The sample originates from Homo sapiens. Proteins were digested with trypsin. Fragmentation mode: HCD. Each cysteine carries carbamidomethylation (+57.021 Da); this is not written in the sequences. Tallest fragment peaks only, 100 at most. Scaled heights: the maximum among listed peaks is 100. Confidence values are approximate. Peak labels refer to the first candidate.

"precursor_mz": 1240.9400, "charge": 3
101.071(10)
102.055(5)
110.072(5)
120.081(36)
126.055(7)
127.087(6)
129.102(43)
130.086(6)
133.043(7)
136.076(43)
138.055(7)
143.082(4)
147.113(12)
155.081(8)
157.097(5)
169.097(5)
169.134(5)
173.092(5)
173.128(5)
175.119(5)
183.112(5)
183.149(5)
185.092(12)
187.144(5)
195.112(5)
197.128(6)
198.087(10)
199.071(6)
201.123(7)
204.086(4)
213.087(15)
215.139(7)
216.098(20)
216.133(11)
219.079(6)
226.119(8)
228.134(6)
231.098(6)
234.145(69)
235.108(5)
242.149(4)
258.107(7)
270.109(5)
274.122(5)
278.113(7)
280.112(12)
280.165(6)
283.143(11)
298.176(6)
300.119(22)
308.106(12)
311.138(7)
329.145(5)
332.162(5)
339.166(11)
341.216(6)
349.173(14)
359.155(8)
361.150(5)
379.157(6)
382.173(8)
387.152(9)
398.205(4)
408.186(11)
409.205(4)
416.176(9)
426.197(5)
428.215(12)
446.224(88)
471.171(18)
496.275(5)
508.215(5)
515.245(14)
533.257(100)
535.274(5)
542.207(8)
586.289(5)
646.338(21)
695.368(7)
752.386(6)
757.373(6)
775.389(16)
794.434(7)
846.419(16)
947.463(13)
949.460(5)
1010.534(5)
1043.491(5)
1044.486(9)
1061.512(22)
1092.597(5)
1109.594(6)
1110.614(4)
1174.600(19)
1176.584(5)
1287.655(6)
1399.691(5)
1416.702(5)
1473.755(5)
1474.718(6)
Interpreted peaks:
y1: 147.113
y2: 234.145
y3: 349.173
y4: 446.224
y5: 533.257
y6: 646.338
y7: 775.389
y8: 846.419
y9: 947.463
y10: 1061.512
y11: 1174.600
y12: 1287.655
b8: 794.434
b13: 1416.702
y1-H2O: 129.102
y1-NH3: 130.086
y2-H2O: 216.133
y4-H2O: 428.215
y5-H2O: 515.245
y7-H2O: 757.373
y10-H2O: 1043.491
y10-NH3: 1044.486
b11-NH3: 1092.597
b13-NH3: 1399.691
internal-GP-CO: 127.087
internal-GP: 155.081
internal-PS-CO: 157.097
internal-TA: 173.092
internal-SL-CO: 173.128
internal-SL-H2O: 183.112
internal-PS: 185.092
internal-LT-CO: 187.144
internal-PP: 195.112
internal-LT-H2O: 197.128
internal-NT-H2O: 198.087
internal-SL: 201.123
internal-PD: 213.087
internal-LT: 215.139
internal-NT: 216.098
internal-LN: 228.134
internal-TE: 231.098
internal-YA: 235.108
internal-QL: 242.149
internal-EQ: 258.107
internal-DGP: 270.109
internal-IC: 274.122
internal-CF-CO: 280.112
internal-PSL-H2O: 280.165
internal-FY-CO: 283.143
internal-PSL: 298.176
internal-SPD: 300.119
internal-CF: 308.106
internal-FY: 311.138
internal-GPPS: 339.166
internal-LLN: 341.216
internal-TEQ: 359.155
internal-FYA: 382.173
internal-SPDS: 387.152
internal-KDGP: 398.205
internal-NTAE: 416.176
internal-CFY: 471.171
internal-PPSLT: 496.275
internal-CFYA: 542.207
immonium Q: 101.071
immonium E: 102.055
immonium F: 120.081
immonium C(cam): 133.043
immonium Y: 136.076
Best match: VKDGPPSLTTICFYAFYN[Deamidated]TEQLLNTAEISPDSK - 50%; else VKDGPPSLTTICFYAFYNTEQ[Deamidated]LLNTAEISPDSK - 20%; else VKDGPPSLTTICFYAFYNTEQLLNTAEISPDSK isolated at M+1 - 15%
Source protein: TAF5-like RNA polymerase II p300/CBP-associated factor-associated factor 65 kDa subunit 5L (TAF5L, O75529); Taxon: Homo sapiens; Precursor neutral mass: 3719.798 Da